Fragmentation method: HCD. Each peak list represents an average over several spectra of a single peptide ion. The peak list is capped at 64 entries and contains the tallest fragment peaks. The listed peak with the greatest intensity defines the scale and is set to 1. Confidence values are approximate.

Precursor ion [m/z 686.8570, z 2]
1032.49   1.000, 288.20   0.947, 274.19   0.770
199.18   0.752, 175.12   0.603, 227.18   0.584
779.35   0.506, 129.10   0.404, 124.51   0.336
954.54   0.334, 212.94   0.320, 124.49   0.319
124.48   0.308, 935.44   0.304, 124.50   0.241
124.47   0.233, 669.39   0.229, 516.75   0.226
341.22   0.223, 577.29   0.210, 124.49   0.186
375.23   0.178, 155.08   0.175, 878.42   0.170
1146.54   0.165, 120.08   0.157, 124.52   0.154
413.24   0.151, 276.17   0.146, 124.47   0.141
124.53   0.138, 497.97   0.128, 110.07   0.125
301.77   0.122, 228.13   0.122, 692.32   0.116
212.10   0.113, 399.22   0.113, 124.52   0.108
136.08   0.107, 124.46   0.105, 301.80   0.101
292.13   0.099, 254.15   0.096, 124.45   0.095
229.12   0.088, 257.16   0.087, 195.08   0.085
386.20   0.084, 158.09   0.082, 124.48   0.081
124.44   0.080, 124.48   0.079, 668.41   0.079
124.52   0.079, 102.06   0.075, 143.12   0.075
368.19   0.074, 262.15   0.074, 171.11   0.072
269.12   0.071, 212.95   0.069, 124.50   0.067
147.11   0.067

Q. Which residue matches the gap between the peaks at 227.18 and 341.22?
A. A residue mass of 114.04, that of asparagine (N), matches the observed gap of 114.04.

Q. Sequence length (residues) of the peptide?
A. 13 residues.

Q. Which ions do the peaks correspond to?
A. 175.12: y1 +R | 262.15: y2 +S | 375.23: y3 +I | 577.29: y5 +SD | 692.32: y6 +D | 779.35: y7 +S | 878.42: y8 +V | 935.44: y9 +G | 1032.49: y10 +P | 516.75: y10++ | 1146.54: y11 +N | 227.18: b2 +LL | 341.22: b3 +N | 158.09: y1-NH3 | 199.18: a2 | 254.15: internal-PGV | 269.12: internal-NPG | 368.19: internal-NPGV

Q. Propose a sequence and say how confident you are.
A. LLNPGVSDSDISR [almost certain, 99%]